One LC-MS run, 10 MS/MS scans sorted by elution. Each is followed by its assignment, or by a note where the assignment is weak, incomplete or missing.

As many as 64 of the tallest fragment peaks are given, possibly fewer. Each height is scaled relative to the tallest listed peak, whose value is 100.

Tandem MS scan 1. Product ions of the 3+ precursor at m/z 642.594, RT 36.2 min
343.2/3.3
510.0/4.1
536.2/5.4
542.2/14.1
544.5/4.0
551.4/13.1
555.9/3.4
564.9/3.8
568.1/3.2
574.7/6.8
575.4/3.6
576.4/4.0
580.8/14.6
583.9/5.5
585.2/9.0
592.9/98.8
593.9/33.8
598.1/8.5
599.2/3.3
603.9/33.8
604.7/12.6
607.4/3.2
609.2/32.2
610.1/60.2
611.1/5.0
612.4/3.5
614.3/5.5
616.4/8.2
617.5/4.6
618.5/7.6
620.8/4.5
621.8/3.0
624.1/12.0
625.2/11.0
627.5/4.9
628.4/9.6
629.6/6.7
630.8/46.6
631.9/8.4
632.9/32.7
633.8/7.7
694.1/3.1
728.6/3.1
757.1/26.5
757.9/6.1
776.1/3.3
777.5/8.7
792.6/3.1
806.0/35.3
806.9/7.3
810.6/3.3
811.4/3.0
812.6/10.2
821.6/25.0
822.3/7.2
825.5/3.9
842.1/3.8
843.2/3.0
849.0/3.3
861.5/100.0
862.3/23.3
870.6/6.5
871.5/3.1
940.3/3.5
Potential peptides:
#1 GEEGS[Phospho]EEEETENGPKPK 0.70
#2 GEEGSEEEET[Phospho]ENGPKPK 0.25
Organism: Mus musculus
Assignments for the leading candidate:
564.9  y10++
580.8  y15+++
610.1  precursor-H3PO4+++
757.1  y14-H3PO4++
777.5  y13++
806.0  y14++
821.6  y15-H3PO4++

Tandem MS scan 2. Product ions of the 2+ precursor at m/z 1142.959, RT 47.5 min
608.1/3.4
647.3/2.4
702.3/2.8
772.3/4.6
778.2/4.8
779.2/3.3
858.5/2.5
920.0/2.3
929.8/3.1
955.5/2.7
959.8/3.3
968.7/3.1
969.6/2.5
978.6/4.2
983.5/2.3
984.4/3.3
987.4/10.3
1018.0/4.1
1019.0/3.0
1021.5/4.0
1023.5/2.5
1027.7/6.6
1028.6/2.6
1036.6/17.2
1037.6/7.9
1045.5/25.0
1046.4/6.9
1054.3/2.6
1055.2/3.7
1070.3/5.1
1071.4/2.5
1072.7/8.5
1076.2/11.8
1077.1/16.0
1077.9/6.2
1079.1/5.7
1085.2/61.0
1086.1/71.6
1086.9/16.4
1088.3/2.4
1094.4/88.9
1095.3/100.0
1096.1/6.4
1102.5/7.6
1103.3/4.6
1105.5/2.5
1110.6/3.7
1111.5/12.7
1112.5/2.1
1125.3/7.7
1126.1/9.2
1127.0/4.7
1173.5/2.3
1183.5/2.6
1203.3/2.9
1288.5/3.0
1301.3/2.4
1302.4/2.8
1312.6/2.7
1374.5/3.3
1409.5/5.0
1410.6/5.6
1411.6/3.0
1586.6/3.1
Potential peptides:
#1 NHPGSDTS[Phospho]PEAEAS[Phospho]SGGGGVALK 0.35
#2 NHPGSDTS[Phospho]PEAEASS[Phospho]GGGGVALK 0.30
#3 NHPGS[Phospho]DTSPEAEAS[Phospho]SGGGGVALK 0.10
#4 NHPGS[Phospho]DTSPEAEASS[Phospho]GGGGVALK 0.05
Assignments for the leading candidate:
778.2  b8-H3PO4
955.5  b9-H2O
983.5  y11
1077.1  y22-H2O++
1086.1  y22++
1094.4  precursor-H3PO4++
1102.5  b10
1103.3  b10 isotope
1173.5  b11
1183.5  y13
1302.4  b12
1312.6  y14
1409.5  y15
1586.6  b16-H3PO4

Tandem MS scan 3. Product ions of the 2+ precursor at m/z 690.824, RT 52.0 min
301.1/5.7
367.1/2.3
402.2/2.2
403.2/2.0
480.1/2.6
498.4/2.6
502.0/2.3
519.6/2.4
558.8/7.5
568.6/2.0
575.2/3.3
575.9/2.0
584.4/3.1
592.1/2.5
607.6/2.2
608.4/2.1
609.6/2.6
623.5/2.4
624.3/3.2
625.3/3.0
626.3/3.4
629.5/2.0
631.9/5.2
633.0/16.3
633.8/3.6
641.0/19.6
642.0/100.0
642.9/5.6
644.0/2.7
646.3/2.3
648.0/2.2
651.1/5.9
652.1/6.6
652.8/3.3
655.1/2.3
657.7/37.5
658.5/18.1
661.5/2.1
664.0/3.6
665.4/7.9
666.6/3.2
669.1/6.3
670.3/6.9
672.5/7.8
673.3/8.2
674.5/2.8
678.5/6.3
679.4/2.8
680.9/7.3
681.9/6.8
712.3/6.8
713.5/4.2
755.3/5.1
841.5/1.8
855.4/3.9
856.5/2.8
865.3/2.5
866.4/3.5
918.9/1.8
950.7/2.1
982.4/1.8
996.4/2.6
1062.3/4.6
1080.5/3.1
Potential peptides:
#1 ELAALQGS[Phospho]ETPGK 0.85
#2 ELAALQGSET[Phospho]PGK 0.05
PTMs: phosphorylation on S8 | Explained intensity: 33% | Organism: Mus musculus | Residues the ladder does not order: E1-A4, G7-E9, P11-K13
Assignments for the leading candidate:
367.1  b4-H2O
402.2  y4
498.4  b5
642.0  precursor-H3PO4++
665.4  b7-H2O
666.6  b7-H2O isotope
755.3  y7
865.3  y8-H2O
866.4  y8-NH3
982.4  b10-H3PO4
996.4  y9
1080.5  b10

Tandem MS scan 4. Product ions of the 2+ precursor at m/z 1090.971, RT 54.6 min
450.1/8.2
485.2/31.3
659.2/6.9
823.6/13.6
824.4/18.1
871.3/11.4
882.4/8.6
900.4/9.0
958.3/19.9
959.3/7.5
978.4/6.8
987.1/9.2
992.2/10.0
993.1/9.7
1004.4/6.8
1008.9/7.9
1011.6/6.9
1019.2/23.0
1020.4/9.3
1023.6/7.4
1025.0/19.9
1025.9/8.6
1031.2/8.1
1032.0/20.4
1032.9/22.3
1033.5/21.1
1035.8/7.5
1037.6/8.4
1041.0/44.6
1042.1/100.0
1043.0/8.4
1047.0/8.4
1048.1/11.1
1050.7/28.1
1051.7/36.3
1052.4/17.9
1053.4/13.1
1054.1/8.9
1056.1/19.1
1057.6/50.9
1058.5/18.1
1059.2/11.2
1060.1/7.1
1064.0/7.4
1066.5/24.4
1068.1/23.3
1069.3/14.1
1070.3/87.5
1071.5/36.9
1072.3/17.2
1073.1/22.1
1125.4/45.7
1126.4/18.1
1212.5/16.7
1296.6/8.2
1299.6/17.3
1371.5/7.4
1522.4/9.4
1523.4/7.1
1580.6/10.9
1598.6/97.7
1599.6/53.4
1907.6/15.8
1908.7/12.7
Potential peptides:
#1 SS[Phospho]QSLPSDSSPQLQQEQPTG 0.40
#2 S[Phospho]SQSLPSDSSPQLQQEQPTG 0.40
#3 SSQS[Phospho]LPSDSSPQLQQEQPTG 0.10
Organism: Mus musculus
Assignments for the leading candidate:
485.2  b5-H3PO4
659.2  y6
871.3  b9-H3PO4
882.4  b8 or y8-H2O
900.4  y8
958.3  b10-H3PO4
959.3  b10-H3PO4 isotope
1011.6  y9-NH3
1042.1  precursor-H3PO4++
1056.1  b10
1125.4  y10
1126.4  y10 isotope
1212.5  y11
1296.6  b13-H3PO4
1299.6  y12
1522.4  b14
1523.4  b14 isotope
1580.6  y15-H2O
1598.6  y15
1599.6  y15 isotope
1907.6  b17
1908.7  b17 isotope

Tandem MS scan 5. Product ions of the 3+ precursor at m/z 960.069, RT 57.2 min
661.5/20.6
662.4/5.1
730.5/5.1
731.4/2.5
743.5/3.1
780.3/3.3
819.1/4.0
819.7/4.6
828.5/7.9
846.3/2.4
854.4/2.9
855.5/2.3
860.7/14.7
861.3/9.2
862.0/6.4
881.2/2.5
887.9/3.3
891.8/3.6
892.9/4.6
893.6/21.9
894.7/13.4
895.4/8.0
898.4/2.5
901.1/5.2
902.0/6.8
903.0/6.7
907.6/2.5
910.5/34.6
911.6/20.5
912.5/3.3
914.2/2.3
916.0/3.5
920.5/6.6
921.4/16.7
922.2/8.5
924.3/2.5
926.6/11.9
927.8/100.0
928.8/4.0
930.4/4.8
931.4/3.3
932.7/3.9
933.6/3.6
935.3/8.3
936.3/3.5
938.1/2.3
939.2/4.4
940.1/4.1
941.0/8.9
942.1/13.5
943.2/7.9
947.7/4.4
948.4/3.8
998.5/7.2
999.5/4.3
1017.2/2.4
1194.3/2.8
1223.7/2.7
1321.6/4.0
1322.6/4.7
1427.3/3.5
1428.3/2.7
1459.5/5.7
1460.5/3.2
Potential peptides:
#1 AEPHS[Phospho]EDDSRDAS[Phospho]PPEPASPTIGLDK 0.65
#2 AEPHSEDDS[Phospho]RDAS[Phospho]PPEPASPTIGLDK 0.20
Organism: Mus musculus
Assignments for the leading candidate:
661.5  y13++
730.5  b13-H3PO4++
743.5  y7
846.3  b7
861.3  y23+++
891.8  b16-H3PO4++
893.6  y24+++
910.5  y18-H3PO4++
916.0  y17++
927.8  precursor-H3PO4+++
941.0  b16++
998.5  y10
999.5  y10 isotope
1017.2  y19++
1321.6  y13
1459.5  b13-H3PO4
1460.5  b13-H3PO4 isotope

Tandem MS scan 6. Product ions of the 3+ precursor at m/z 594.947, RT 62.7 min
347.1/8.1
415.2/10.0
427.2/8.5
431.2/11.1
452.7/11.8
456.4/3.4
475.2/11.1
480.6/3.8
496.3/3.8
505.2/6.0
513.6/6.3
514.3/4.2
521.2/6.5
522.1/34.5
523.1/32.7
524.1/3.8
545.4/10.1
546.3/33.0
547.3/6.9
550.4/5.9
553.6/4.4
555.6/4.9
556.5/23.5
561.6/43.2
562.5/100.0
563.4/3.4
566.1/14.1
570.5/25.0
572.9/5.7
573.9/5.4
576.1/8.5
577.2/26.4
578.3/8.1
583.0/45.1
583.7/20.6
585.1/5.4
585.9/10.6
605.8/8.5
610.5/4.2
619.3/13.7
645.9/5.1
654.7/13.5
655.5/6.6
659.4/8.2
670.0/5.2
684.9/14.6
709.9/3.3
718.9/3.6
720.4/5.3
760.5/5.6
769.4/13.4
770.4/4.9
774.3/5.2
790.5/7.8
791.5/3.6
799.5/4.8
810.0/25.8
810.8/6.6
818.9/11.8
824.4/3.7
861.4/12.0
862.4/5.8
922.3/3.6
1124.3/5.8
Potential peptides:
#1 GQGTAS[Phospho]PGSVSDLAQTVK 0.95
PTMs: phosphorylation on S6 | Explained intensity: 49% | Organism: Mus musculus | Residues the ladder does not order: G1-Q2, G3-A5, S6-V10
Assignments:
347.1  y3
415.2  b5
431.2  y8++
452.7  b10-H2O++
456.4  b11-H3PO4++
475.2  y4
505.2  b11++
546.3  y5
547.3  y5 isotope
562.5  precursor-H3PO4+++
570.5  b13-H3PO4++
605.8  b14-H3PO4++
619.3  b13++
654.7  b14++
659.4  y6
670.0  b15-H3PO4++
684.9  y13++
718.9  b15++
769.4  b16++
774.3  y7
799.5  y16++
810.0  b17-H2O++
818.9  b17++
824.4  b10-H3PO4
861.4  y8
862.4  y8 isotope
922.3  b10
1124.3  b12

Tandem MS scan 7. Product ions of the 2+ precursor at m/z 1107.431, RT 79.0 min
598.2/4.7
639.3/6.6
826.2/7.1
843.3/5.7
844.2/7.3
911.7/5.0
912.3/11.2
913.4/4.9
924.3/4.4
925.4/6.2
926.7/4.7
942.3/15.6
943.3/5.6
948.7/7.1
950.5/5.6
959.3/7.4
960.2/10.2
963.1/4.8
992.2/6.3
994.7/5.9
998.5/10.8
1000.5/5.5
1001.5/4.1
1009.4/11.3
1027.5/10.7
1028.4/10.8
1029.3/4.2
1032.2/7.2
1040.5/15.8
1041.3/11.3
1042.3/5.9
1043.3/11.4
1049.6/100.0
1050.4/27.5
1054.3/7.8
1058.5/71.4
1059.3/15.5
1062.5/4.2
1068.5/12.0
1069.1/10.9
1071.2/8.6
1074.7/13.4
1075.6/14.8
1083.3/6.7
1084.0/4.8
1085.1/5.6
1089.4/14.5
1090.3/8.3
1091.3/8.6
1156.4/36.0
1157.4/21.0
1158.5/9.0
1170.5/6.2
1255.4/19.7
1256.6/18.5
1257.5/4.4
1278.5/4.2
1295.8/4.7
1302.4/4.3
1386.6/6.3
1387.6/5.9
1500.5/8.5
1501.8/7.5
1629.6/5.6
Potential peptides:
#1 DSSS[Phospho]QENMVEDC[Carbamidomethyl]LYETVK 0.50
#2 DS[Phospho]SSQENMVEDC[Carbamidomethyl]LYETVK 0.25
#3 DSS[Phospho]SQENMVEDC[Carbamidomethyl]LYETVK 0.25
Organism: Mus musculus
Assignments for the leading candidate:
639.3  y5
912.3  y7
913.4  y7 isotope
942.3  b8-NH3
943.3  b8-NH3 isotope
959.3  b8
960.2  b9-H3PO4
1009.4  y8-H2O
1027.5  y8
1049.6  y17++
1058.5  precursor-H3PO4++
1089.4  b10-H3PO4
1090.3  b10-H3PO4 isotope
1156.4  y9
1157.4  y9 isotope
1255.4  y10
1256.6  y10 isotope
1302.4  b11
1386.6  y11
1387.6  y11 isotope
1500.5  y12
1629.6  y13

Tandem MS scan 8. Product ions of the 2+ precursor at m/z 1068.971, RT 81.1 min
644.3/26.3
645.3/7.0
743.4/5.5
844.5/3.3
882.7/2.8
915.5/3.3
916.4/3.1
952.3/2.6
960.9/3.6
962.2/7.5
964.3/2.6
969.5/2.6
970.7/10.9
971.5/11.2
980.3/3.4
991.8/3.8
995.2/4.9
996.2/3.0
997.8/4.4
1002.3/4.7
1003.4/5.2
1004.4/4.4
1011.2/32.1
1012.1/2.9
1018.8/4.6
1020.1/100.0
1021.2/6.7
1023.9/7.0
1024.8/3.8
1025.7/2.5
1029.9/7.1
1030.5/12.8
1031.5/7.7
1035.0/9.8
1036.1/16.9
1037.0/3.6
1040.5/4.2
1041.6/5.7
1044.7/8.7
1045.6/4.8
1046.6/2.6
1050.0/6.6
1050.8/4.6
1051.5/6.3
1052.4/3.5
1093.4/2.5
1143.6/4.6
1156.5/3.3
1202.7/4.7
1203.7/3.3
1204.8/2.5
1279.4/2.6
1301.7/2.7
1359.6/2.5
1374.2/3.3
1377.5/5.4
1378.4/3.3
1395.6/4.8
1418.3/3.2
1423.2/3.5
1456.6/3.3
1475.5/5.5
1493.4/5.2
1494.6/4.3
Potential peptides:
#1 KS[Phospho]STVS[Phospho]EDVEATVPMLQR 0.25
#2 KSS[Phospho]TVS[Phospho]EDVEATVPMLQR 0.25
#3 KS[Phospho]S[Phospho]TVSEDVEATVPMLQR 0.20
#4 KSST[Phospho]VS[Phospho]EDVEATVPMLQR 0.10
Assignments for the leading candidate:
644.3  y5
645.3  y5 isotope
743.4  y6
844.5  y7
915.5  y8
1020.1  precursor-H3PO4++
1044.7  y9
1045.6  y9 isotope
1093.4  b9
1143.6  y10
1377.5  b12-NH3
1378.4  b12-NH3 isotope
1395.6  b13-H3PO4
1456.6  y13-H3PO4
1475.5  b13-H2O
1493.4  b13
1494.6  b13 isotope

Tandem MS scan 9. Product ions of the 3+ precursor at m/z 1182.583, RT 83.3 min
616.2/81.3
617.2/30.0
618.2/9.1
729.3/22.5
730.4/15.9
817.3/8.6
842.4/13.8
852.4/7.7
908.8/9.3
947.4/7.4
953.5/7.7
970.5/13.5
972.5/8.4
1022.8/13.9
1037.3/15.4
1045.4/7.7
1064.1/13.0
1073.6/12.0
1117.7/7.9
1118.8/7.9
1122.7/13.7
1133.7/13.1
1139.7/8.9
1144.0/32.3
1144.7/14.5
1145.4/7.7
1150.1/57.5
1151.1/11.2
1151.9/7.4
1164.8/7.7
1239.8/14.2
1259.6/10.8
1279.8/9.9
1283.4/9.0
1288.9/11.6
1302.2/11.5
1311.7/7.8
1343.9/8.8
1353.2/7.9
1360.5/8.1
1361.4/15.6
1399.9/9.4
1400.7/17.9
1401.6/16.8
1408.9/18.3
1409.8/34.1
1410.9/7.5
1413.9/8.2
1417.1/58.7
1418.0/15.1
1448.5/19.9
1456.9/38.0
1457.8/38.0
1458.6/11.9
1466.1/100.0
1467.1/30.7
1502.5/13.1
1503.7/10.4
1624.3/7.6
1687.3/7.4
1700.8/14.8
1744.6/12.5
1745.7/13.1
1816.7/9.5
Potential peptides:
#1 VPLSRS[Phospho]PQAQDTLGSLAGGQTGC[Carbamidomethyl]TIQLLPEQDK 0.65
#2 VPLS[Phospho]RSPQAQDTLGSLAGGQTGC[Carbamidomethyl]TIQLLPEQDK 0.20
Organism: Mus musculus
Assignments for the leading candidate:
616.2  y5
617.2  y5 isotope
729.3  y6
817.3  b7
842.4  y7
852.4  b17-H3PO4++
953.5  y8-NH3
970.5  y8
1022.8  b20++
1037.3  y20++
1064.1  b21-H2O++
1144.0  y22++
1150.1  precursor-H3PO4+++
1239.8  b25-H3PO4++
1259.6  b11
1288.9  b25++
1360.5  b12 or b27-H3PO4++
1401.6  y12
1413.9  y27++
1417.1  b28-H3PO4++
1456.9  b28-H2O++
1466.1  b28++

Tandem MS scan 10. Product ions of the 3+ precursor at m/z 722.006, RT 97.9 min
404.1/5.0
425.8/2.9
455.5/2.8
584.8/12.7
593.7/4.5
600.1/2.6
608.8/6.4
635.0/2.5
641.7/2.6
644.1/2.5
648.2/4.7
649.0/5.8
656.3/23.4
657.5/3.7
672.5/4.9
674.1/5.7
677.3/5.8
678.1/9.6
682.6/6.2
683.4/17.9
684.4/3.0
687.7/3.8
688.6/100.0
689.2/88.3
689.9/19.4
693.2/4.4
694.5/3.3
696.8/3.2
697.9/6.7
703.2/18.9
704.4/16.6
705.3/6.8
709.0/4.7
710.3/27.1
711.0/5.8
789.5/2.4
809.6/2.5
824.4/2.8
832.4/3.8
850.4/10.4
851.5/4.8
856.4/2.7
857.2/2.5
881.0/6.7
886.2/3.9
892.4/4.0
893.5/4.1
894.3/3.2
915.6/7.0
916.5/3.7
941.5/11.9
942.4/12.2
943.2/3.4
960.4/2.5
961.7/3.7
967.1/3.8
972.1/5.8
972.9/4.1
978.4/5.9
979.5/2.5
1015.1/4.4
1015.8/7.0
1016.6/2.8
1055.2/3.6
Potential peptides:
#1 QLS[Phospho]PESLGT[Phospho]LQFGELSLGK 0.50
#2 QLS[Phospho]PES[Phospho]LGTLQFGELSLGK 0.40
Organism: Mus musculus
Assignments for the leading candidate:
404.1  y4
584.8  b10-H2O++
635.0  b5
656.3  y12-H2O++
689.2  precursor-H3PO4+++
703.2  y7
850.4  y8
851.5  y8 isotope
892.4  b8
978.4  y9
979.5  y9 isotope

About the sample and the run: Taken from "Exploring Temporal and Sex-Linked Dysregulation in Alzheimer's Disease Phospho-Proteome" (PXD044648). Sample source (organism): Mus musculus. Recorded for this sample: material: hippocampus; time: 9 months of age; extract: TiO2-enriched phosphopeptides. The enzyme used for digestion was trypsin. Setup: LTQ Orbitrap Elite, CID. Low-resolution MS/MS; allow 0.5 m/z on fragment masses.